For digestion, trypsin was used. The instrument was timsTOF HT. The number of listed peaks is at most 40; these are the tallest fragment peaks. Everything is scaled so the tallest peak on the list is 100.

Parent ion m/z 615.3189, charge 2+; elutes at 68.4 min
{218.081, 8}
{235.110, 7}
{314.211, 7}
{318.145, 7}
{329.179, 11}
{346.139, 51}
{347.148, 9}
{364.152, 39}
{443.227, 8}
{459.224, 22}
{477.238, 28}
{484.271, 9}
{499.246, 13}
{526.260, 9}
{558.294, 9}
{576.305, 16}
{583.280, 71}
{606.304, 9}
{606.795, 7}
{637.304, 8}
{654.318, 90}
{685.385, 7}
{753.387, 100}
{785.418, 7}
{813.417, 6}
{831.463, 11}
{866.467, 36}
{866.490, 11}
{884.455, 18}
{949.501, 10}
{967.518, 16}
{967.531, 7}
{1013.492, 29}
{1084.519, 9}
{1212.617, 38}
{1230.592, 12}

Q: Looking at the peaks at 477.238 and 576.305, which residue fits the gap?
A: For a gap of 99.067, the match is valine (V), with residue mass 99.068.

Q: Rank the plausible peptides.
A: DFTLVAGQLEH
ID confidence: 90%

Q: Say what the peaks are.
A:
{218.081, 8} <?>
{235.110, 7} <a2>
{314.211, 7} <?>
{318.145, 7} <?>
{329.179, 11} <?>
{346.139, 51} <b3-H2O>
{347.148, 9} <?>
{364.152, 39} <b3>
{443.227, 8} <?>
{459.224, 22} <b4-H2O>
{477.238, 28} <b4>
{484.271, 9} <y9 2+>
{499.246, 13} <?>
{526.260, 9} <y4>
{558.294, 9} <b5-H2O>
{576.305, 16} <b5>
{583.280, 71} <y5>
{606.304, 9} <parent-H2O 2+>
{606.795, 7} <parent-NH3 2+>
{637.304, 8} <y6-NH3>
{654.318, 90} <y6>
{685.385, 7} <?>
{753.387, 100} <y7>
{785.418, 7} <?>
{813.417, 6} <?>
{831.463, 11} <?>
{866.467, 36} <y8>
{866.490, 11} <?>
{884.455, 18} <?>
{949.501, 10} <y9-H2O>
{967.518, 16} <y9>
{967.531, 7} <?>
{1013.492, 29} <?>
{1084.519, 9} <?>
{1212.617, 38} <?>
{1230.592, 12} <?>

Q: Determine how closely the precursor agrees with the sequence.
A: A theoretical m/z of 615.3117 puts the error at +11.7 ppm.

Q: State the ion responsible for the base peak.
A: The ion y7 gives the peak at m/z 753.387; it corresponds to the last 7 residues (VAGQLEH), charge 1+.

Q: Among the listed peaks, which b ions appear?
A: b3, b4 and b5.